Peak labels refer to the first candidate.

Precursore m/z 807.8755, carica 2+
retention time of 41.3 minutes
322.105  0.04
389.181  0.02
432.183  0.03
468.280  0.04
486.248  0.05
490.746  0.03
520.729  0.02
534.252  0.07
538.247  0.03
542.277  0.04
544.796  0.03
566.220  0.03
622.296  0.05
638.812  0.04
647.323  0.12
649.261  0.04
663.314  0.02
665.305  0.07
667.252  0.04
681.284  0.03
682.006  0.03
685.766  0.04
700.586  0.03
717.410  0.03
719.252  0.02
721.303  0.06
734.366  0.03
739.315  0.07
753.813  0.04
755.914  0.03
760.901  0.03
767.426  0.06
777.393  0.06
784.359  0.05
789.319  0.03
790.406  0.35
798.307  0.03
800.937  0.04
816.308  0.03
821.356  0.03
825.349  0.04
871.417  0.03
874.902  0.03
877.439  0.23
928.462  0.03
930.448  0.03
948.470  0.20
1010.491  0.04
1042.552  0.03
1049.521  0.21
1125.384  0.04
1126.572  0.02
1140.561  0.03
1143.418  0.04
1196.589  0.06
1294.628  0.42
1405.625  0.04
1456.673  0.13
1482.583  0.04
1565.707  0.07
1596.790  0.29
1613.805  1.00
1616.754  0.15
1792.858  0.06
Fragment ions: 790.406 -> y8, 877.439 -> y9, 948.470 -> y10, 1049.521 -> y11, 1196.589 -> y12, 647.323 -> y13++, 1456.673 -> y14, 322.105 -> b3, 566.220 -> b5, 825.349 -> b8, 930.448 -> y10-H2O, 638.812 -> y13-NH3++, 649.261 -> b6-H2O
First choice: SAM[Dioxidation]PFTASPASSTTAR [0.40]

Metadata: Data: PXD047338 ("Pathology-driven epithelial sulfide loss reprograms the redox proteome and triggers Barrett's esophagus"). The sample derives from Homo sapiens. Sample details: material: esophageal biopsy. The protease here was trypsin. Instrument | timsTOF Pro 2.